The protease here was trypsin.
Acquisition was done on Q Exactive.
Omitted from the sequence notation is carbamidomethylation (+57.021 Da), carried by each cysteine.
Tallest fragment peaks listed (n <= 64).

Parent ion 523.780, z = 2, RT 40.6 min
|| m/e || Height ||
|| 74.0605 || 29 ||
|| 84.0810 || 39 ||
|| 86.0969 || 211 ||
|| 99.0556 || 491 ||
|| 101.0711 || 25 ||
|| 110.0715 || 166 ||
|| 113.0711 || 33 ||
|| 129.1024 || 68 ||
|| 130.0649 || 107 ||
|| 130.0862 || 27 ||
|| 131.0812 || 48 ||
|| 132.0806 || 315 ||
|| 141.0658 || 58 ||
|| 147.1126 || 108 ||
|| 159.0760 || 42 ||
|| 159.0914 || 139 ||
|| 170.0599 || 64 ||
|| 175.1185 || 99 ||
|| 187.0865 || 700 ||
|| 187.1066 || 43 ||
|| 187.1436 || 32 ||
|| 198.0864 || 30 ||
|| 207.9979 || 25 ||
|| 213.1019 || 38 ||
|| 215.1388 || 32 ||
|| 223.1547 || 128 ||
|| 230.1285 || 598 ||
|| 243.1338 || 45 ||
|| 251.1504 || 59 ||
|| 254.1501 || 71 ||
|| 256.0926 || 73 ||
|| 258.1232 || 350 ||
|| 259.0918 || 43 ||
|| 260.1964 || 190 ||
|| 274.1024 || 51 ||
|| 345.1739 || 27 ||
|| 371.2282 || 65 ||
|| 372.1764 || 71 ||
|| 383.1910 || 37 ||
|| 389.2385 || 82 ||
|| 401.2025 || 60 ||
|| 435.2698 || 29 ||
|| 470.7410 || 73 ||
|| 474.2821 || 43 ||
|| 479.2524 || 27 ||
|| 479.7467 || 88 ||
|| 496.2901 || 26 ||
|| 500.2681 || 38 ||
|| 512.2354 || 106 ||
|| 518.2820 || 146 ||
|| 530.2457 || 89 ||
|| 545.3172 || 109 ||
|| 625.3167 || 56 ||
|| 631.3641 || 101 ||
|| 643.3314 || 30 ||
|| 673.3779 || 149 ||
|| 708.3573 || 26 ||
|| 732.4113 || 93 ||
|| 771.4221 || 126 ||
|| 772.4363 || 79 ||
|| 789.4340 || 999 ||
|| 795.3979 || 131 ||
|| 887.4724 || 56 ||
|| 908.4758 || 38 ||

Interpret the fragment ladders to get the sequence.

The precursor at m/z 523.780 with charge 2+ has a neutral mass of 1045.545 Da.

We read the y series from the C-terminus, starting from water plus a proton (19.018):
y1 147.1126: +128.0948 = K
y2 260.1964: +113.0838 = L/I
y3 389.2385: +129.0421 = E
y4 518.2820: +129.0435 = E
y5 631.3641: +113.0821 = L/I
y6 732.4113: +101.0472 = T
y7 789.4340: +57.0227 = G
From the final y ion to the whole peptide (MH+): 257.12 = possibly A + W, or E + K, or E + Q (order not shown)

What the steps support is [257.12]GTLEELK; they leave the rest open. L stands for leucine or isoleucine, which have the same mass.

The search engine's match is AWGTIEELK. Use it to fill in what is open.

AW weighs 257.116, for the gap of 257.12.
The peptide's calculated mass is 1045.544 Da.

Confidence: near certain, 99%
Assigned peaks: 74.0605 is imm. T | 84.0810 is imm. K-NH3 | 86.0969 is imm. L/I | 129.1024 is y1-H2O | 130.0862 is y1-NH3 | 147.1126 is y1 | 159.0914 is imm. W | 187.1436 is int. TI-CO | 215.1388 is int. TI | 230.1285 is a2 | 243.1338 is int. IE | 258.1232 is b2 | 259.0918 is int. EE | 260.1964 is y2 | 371.2282 is y3-H2O | 372.1764 is int. IEE | 389.2385 is y3 | 401.2025 is int. GTIE | 479.2524 is y8-H2O++ | 479.7467 is y8-NH3++ | 500.2681 is y4-H2O | 518.2820 is y4 | 631.3641 is y5 | 732.4113 is y6 | 771.4221 is y7-H2O | 789.4340 is y7
Probable co-eluting peptide: GTDVQAWIR, charge 2, m/z 523.27; its peaks: 159.0760 is b2 | 175.1185 is y1 | 274.1024 is b3 | 474.2821 is y3 | 545.3172 is y4 | 673.3779 is y5 | 887.4724 is y7